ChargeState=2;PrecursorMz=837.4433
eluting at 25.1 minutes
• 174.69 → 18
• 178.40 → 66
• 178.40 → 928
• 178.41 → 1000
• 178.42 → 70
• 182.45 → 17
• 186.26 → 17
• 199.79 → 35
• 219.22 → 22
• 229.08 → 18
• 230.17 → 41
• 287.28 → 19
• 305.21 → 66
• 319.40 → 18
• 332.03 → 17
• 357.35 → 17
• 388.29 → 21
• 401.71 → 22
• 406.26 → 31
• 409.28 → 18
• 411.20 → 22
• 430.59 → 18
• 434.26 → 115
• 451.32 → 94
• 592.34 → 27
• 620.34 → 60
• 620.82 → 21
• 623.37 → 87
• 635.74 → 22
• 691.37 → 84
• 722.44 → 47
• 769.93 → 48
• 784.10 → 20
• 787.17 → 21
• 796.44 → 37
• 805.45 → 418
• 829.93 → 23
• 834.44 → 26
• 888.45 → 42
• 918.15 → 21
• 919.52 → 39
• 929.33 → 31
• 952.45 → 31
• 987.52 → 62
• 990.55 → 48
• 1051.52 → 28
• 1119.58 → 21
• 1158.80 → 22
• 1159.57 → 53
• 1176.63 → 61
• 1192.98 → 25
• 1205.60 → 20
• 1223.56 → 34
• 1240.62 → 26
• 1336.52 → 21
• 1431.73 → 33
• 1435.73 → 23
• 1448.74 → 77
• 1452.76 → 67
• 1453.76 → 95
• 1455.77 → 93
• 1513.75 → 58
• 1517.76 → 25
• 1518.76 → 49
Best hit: [+304.2071]-EWAM[+15.9949]NVGDK[+304.2071]
Match probability: 90%
Lower-ranked matches: none found
Mods: a TMTpro tag on the N-terminus, oxidation on M4 and a TMTpro tag on K9; Chemical formula: C61[13C]14H118N14[15N]4O22S; Cleavages seen: 6 of 8; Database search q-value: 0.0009; Organism: Homo sapiens; Observed mass: 1672.872 Da
Annotated peaks:
• 174.69 → 18 <n/a>
• 178.40 → 66 <n/a>
• 178.40 → 928 <n/a>
• 178.41 → 1000 <n/a>
• 178.42 → 70 <n/a>
• 182.45 → 17 <n/a>
• 186.26 → 17 <n/a>
• 199.79 → 35 <n/a>
• 219.22 → 22 <n/a>
• 229.08 → 18 <n/a>
• 230.17 → 41 <n/a>
• 287.28 → 19 <n/a>
• 305.21 → 66 <intact tag>
• 319.40 → 18 <n/a>
• 332.03 → 17 <n/a>
• 357.35 → 17 <n/a>
• 388.29 → 21 <n/a>
• 401.71 → 22 <n/a>
• 406.26 → 31 <a1>
• 409.28 → 18 <n/a>
• 411.20 → 22 <n/a>
• 430.59 → 18 <n/a>
• 434.26 → 115 <b1>
• 451.32 → 94 <y1>
• 592.34 → 27 <a2>
• 620.34 → 60 <b2>
• 620.82 → 21 <y8++>
• 623.37 → 87 <y3>
• 635.74 → 22 <n/a>
• 691.37 → 84 <b3>
• 722.44 → 47 <y4>
• 769.93 → 48 <n/a>
• 784.10 → 20 <n/a>
• 787.17 → 21 <n/a>
• 796.44 → 37 <n/a>
• 805.45 → 418 <prec-CH4SO++>
• 829.93 → 23 <n/a>
• 834.44 → 26 <n/a>
• 888.45 → 42 <b5-CH4SO>
• 918.15 → 21 <n/a>
• 919.52 → 39 <y6-CH4SO>
• 929.33 → 31 <n/a>
• 952.45 → 31 <b5>
• 987.52 → 62 <b6-CH4SO>
• 990.55 → 48 <y7-CH4SO>
• 1051.52 → 28 <b6>
• 1119.58 → 21 <n/a>
• 1158.80 → 22 <n/a>
• 1159.57 → 53 <b8-CH4SO>
• 1176.63 → 61 <y8-CH4SO>
• 1192.98 → 25 <n/a>
• 1205.60 → 20 <n/a>
• 1223.56 → 34 <b8>
• 1240.62 → 26 <y8>
• 1336.52 → 21 <n/a>
• 1431.73 → 33 <n/a>
• 1435.73 → 23 <n/a>
• 1448.74 → 77 <n/a>
• 1452.76 → 67 <n/a>
• 1453.76 → 95 <n/a>
• 1455.77 → 93 <n/a>
• 1513.75 → 58 <n/a>
• 1517.76 → 25 <n/a>
• 1518.76 → 49 <n/a>

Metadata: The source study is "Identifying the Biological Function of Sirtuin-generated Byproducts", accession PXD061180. Sample from Homo sapiens. The sample: strain: HCT116; material: cell lysate; extract: soluble fraction after 48-58 °C heat gradient; multiplexed treatments: water control, O-acetyl-ADP-ribose, ADP-ribose, nicotinamide, NAD, AMP (1 mM each). The digest was prepared with trypsin. Fragment spectra were generated by HCD and measured on Orbitrap Fusion Lumos.